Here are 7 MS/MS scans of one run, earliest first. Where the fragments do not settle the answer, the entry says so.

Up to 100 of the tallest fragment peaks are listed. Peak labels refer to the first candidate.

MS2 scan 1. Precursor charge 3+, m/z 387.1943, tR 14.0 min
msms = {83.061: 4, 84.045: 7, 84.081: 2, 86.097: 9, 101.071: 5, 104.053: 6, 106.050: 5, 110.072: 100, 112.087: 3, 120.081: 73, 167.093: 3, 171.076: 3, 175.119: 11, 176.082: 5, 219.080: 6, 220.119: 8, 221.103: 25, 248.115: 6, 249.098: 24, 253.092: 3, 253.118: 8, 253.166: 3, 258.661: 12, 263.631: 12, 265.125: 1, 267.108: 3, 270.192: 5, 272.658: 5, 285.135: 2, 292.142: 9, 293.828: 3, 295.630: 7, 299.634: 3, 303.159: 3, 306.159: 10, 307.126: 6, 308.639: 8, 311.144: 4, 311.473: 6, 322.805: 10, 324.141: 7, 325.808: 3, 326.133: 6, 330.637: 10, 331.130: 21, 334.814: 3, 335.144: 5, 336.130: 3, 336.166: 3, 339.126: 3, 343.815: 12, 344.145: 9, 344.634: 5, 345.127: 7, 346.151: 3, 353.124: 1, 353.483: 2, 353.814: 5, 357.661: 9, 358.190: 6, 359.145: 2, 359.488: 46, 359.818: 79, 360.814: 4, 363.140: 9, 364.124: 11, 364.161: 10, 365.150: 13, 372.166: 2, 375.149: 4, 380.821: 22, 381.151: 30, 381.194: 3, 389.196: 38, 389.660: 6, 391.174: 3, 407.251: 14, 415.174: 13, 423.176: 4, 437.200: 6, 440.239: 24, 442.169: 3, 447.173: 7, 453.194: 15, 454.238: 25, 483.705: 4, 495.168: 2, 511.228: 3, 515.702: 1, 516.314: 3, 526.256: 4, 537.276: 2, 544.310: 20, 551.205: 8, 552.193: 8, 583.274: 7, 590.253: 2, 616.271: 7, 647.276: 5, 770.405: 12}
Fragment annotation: 106.050: y1 +S, 253.118: y2 +F, 616.271: y5 +PEH, 308.639: y5++, 270.192: b2 +IR, 407.251: b3 +H, 544.310: b4 +H, 272.658: b4++, 770.405: b6 +PE, 454.238: b7++ +H, 372.166: y3-H2O, 299.634: y5-H2O++, 253.166: b2-NH3, 516.314: a4, 381.194: prec-H2O+++, 346.151: int(HPE-H2O), 364.161: int(HPE), 511.228: int(PEHF), 84.045: E-H2O immonium, 86.097: L/I immonium, 110.072: H immonium, 112.087: R-NH3 immonium, 120.081: F immonium
First choice: IRHHPEHFS
Match probability: 0.65

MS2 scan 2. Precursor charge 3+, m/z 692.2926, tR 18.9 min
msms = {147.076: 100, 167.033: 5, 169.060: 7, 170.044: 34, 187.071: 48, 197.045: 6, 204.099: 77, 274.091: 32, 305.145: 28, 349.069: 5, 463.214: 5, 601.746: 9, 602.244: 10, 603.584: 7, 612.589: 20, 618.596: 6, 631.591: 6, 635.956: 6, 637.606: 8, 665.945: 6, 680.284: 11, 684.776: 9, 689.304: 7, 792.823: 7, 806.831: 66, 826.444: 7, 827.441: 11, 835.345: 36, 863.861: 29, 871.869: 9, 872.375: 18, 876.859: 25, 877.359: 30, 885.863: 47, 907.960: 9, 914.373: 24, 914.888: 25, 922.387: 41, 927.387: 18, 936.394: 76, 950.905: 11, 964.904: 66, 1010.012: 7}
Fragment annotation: 147.076: y1 +Q, 204.099: y2 +G, 305.145: y3 +T, 463.214: y5 +GT, 689.304: y7 +PE, 601.746: b10++, 806.831: b14++, 835.345: b15++ +G, 885.863: b16++ +T, 936.394: b17++ +T, 964.904: b18++ +G, 187.071: y2-NH3, 684.776: b12-H2O++, 876.859: b16-H2O++, 877.359: b16-NH3++, 927.387: b17-H2O++, 602.244: b10++ isotope
First choice: C[Carbamidomethyl]DNC[Carbamidomethyl]RRPGGEPSPEGTTGQ
Match probability: 0.90

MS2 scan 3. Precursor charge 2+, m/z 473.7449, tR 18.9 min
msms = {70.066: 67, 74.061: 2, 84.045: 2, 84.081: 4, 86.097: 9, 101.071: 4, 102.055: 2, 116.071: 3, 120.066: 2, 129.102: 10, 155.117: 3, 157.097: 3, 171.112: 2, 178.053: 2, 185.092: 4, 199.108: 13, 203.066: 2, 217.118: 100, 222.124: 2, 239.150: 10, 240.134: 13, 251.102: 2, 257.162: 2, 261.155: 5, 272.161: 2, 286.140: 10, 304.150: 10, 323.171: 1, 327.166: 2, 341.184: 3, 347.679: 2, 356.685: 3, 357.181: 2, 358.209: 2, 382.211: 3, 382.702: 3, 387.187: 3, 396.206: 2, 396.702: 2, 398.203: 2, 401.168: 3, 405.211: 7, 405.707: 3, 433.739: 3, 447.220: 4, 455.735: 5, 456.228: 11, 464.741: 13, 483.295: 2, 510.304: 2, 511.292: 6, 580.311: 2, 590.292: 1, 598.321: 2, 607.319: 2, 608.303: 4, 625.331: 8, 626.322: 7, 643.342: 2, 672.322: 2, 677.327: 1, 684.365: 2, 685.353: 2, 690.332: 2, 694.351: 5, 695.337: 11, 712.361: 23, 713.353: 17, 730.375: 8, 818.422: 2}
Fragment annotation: 120.066: y1 +T, 217.118: y2 +P, 304.150: y3 +S, 690.332: y7, 818.422: y8 +K, 257.162: b2 +QK, 358.209: b3 +T, 643.342: b6 +GLD, 730.375: b7 +S, 102.055: y1-H2O, 199.108: y2-H2O, 286.140: y3-H2O, 401.168: y4-H2O, 672.322: y7-H2O, 239.150: b2-H2O, 240.134: b2-NH3, 341.184: b3-NH3, 398.203: b4-NH3, 510.304: b5-H2O, 511.292: b5-NH3, 625.331: b6-H2O, 626.322: b6-NH3, 712.361: b7-H2O, 713.353: b7-NH3, 356.685: b7-H2O++, 357.181: b7-NH3++, 405.211: b8-H2O++, 405.707: b8-NH3++, 101.071: a1, 464.741: prec-H2O++, 157.097: int(SP-CO), 171.112: int(GL), 185.092: int(SP), 203.066: int(DS), 272.161: int(TGL), 387.187: int(TGLD), 70.066: P immonium, 74.061: T immonium, 84.045: Q-NH3 immonium, 84.081: K-NH3 immonium, 86.097: L/I immonium
First choice: QKTGLDSPT
Match probability: 0.99

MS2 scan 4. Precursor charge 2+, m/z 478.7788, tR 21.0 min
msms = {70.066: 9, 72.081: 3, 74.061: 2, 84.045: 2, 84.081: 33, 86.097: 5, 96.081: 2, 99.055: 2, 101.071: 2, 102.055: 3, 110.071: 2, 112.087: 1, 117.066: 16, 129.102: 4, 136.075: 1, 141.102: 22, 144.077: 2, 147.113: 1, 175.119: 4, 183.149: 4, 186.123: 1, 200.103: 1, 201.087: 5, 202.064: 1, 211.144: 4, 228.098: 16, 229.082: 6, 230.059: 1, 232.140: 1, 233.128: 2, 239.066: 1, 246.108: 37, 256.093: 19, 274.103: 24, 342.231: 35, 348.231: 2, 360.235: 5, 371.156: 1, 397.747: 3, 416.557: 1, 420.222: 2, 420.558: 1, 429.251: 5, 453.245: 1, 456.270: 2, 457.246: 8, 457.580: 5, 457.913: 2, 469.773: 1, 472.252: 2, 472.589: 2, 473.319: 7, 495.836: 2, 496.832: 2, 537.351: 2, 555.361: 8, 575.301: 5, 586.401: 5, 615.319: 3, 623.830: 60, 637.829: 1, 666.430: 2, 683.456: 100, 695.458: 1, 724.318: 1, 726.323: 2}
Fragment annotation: 147.113: y1 +K, 360.235: y3 +GR, 473.319: y4 +I, 586.401: y5 +L, 683.456: y6 +P, 342.231: y6++, 274.103: b2 +[Carbamidomethyl]-SE, 371.156: b3 +P, 129.102: y1-H2O, 666.430: y6-NH3, 397.747: y7-H2O++, 256.093: b2-H2O, 117.066: a1, 246.108: a2, 469.773: prec-H2O++, 183.149: int(PL-CO), 211.144: int(PL), 537.351: int(PLIGR), 70.066: P immonium, 84.045: E-H2O immonium, 84.081: K-NH3 immonium, 86.097: L/I immonium, 102.055: E immonium, 112.087: R-NH3 immonium
First choice: [Carbamidomethyl]-SEPLIGRK
Match probability: 0.55
Close rivals: SE[Carbamidomethyl]PLIGRK (0.20)
Same sequence; the site is what is uncertain.

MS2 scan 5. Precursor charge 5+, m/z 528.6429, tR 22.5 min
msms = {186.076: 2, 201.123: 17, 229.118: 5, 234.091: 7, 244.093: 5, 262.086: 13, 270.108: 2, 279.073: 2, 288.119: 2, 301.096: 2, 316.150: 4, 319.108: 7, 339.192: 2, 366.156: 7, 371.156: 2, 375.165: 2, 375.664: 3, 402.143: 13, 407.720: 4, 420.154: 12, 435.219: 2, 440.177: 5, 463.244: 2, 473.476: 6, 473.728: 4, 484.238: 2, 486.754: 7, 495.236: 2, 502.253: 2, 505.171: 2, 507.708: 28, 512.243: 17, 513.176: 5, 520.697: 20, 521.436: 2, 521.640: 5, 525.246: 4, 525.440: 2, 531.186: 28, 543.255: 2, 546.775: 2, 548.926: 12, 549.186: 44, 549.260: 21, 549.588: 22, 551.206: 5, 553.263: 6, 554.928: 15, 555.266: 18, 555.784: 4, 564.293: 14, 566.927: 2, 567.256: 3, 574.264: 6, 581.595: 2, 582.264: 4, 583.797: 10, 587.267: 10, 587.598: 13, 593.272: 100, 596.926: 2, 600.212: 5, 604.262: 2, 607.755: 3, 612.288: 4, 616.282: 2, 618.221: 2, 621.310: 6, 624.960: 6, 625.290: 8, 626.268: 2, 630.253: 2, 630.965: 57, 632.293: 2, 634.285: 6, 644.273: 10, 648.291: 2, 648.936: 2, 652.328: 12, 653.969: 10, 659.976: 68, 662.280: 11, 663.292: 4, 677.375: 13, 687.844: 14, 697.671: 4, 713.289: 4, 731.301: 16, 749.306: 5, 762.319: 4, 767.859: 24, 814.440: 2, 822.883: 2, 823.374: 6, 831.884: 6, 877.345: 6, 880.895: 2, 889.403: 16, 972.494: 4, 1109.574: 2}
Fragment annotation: 463.244: y3 +C[Carbamidomethyl]KR, 564.293: y4 +T, 677.375: y5 +I, 339.192: y5++, 814.440: y6 +H, 407.720: y6++, 972.494: y8 +GT, 486.754: y8++, 583.797: y9++ +H[Carbamidomethyl], 652.328: y10++ +H, 435.219: y10+++, 687.844: y11++ +A, 767.859: y12++ +C[Carbamidomethyl], 512.243: y12+++, 831.884: y13++ +Q, 554.928: y13+++, 889.403: y14++ +D, 593.272: y14+++, 630.965: y15+++ +L, 659.976: y16+++ +S, 697.671: y17+++ +L, 262.086: b2 +C[Carbamidomethyl]T, 319.108: b3 +G, 420.154: b4 +T, 662.280: b6 +EL, 749.306: b7 +S, 822.883: y13-H2O++, 823.374: y13-NH3++, 880.895: y14-NH3++, 301.096: b3-H2O, 402.143: b4-H2O, 531.186: b5-H2O, 644.273: b6-H2O, 731.301: b7-H2O, 234.091: a2, 634.285: a6, 201.123: int(LS), 229.118: int(LD), 244.093: int(DQ), 270.108: int(GTE-H2O), 288.119: int(GTE), 316.150: int(SLD), 555.266: y13+++ isotope
First choice: C[Carbamidomethyl]TGTELSLDQC[Carbamidomethyl]AHH[Carbamidomethyl]GTHITC[Carbamidomethyl]KR
Match probability: 0.60
Close rivals: C[Carbamidomethyl]TGTELSLDQC[Carbamidomethyl]AH[Carbamidomethyl]HGTHITC[Carbamidomethyl]KR (0.10)
Same sequence; the site is what is uncertain.

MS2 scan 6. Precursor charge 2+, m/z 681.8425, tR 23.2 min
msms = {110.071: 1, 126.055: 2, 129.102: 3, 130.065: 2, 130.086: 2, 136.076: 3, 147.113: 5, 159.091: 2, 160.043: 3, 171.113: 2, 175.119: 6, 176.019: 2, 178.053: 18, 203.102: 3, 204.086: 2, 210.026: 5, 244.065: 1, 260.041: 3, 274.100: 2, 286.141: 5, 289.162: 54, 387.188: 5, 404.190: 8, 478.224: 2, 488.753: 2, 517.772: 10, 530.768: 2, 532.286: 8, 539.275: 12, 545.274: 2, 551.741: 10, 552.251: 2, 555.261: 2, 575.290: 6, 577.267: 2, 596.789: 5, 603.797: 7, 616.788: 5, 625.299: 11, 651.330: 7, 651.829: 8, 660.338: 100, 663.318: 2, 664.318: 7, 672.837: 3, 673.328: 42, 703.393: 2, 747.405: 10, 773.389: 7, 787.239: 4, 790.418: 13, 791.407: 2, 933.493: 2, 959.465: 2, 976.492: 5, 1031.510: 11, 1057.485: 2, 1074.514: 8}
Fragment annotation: 175.119: y1 +R, 289.162: y2 +N, 404.190: y3 +D, 575.290: y4 +K[Carbamyl], 703.393: y5 +K, 790.418: y6 +S, 976.492: y7 +W, 488.753: y7++, 539.275: y8++ +T, 596.789: y9++ +D, 625.299: y10++ +G, 171.113: b2 +IG, 286.141: b3 +D, 387.188: b4 +T, 1074.514: b9, 773.389: y6-NH3, 959.465: y7-NH3, 530.768: y8-NH3++, 616.788: y10-NH3++, 555.261: b5-H2O, 1057.485: b9-NH3, 672.837: prec-H2O++, 673.328: prec-NH3++, 159.091: W immonium
First choice: IGDTWSKK[Carbamyl]DNR
Match probability: 0.60
Close rivals: IGDTWSK[Carbamyl]KDNR (0.30)
Same sequence; the site is what is uncertain.

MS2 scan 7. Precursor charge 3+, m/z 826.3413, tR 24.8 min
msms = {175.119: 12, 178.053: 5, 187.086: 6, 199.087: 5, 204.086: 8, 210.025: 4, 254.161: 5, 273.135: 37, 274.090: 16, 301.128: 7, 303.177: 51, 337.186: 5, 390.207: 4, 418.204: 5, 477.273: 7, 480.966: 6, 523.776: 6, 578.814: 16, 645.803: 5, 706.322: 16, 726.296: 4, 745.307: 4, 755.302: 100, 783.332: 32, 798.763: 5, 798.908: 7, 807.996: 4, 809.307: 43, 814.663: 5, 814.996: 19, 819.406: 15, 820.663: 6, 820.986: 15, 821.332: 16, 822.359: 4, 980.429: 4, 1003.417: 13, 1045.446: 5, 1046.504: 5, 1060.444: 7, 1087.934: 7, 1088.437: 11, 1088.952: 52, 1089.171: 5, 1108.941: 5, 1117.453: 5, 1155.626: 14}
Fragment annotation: 175.119: y1 +R, 303.177: y2 +Q, 418.204: y3 +D, 706.322: y5 +C[Carbamidomethyl]K, 819.406: y6 +I, 523.776: y9++ +AGV, 645.803: y11++ +ED, 822.359: y14++ +THD, 1003.417: y17++ +SDC[Carbamidomethyl], 1060.444: y18++ +N, 1088.952: y19++ +G, 301.128: b2 +[Carbamidomethyl]-GW, 1087.934: b19++, 273.135: a2, 820.663: prec-NH3+++, 1088.437: b19++ isotope
First choice: [Carbamidomethyl]-GWGNSDC[Carbamidomethyl]THDEDAGVIC[Carbamidomethyl]KDQR
Match probability: 0.70

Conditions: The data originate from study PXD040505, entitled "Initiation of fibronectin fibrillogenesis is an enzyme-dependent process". Source species: Homo sapiens. Proteins reduced with DTT, alkylated with iodoacetamide, trypsin digested in solution or in gel; C18 desalting; reverse-phase nanoLC on a Reprosil capillary; Q Exactive Plus or HF, positive mode, top 10 or top 18 HCD; MaxQuant or Andromeda search with lysine oxidation as a variable modification. Proteolytic enzyme: trypsin. Precursors were fragmented using HCD.